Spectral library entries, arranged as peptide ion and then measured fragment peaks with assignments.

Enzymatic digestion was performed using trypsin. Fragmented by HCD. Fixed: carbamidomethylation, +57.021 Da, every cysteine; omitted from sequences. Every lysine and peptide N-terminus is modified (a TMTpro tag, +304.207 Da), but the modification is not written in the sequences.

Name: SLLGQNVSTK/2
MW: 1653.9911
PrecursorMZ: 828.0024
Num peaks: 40
230.1705 61
233.1804 27
305.2147 48 cleaved tag
364.2516 11 a1
388.2881 14
392.2469 88 b1
451.3203 74 y1
477.3358 24 a2
487.3212 15 b2-H2O
505.3311 92 b2
552.3681 42 y2
590.4212 17 a3
618.4153 84 b3
639.4004 100 y3
675.4370 36 b4
692.4637 14
738.4683 30 y4
803.4951 45 b5
818.9977 14 precursor-H2O++
819.4915 19 precursor-NH3++
852.5117 39 y5
889.5423 13 a6
917.5386 72 b6
980.5717 14 y6
988.6169 18 a7
1016.6072 59 b7
1037.5914 55 y7
1103.6387 21 b8
1150.6759 26 y8
1263.7623 14 y9
1350.7933 14
1425.8381 13
1476.8435 11
1477.8390 13
1480.8513 11
1481.8618 13
1493.8669 35
1494.8619 77
1497.8729 41
1498.8768 74
P(correct): 0.99